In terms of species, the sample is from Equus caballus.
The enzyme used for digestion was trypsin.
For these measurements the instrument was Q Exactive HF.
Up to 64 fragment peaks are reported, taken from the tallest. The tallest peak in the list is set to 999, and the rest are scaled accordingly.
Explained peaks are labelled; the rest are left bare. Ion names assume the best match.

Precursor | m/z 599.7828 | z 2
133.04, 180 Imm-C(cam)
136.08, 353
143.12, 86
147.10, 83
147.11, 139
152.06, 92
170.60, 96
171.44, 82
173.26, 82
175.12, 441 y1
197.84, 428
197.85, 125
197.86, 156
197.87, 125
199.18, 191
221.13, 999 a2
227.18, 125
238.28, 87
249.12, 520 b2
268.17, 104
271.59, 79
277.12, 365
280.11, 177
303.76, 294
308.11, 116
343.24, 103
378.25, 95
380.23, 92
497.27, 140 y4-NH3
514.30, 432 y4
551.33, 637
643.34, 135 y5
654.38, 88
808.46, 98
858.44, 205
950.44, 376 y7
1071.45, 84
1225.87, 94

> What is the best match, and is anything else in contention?
1. TFC[Carbamidomethyl]FEPLER (0.98)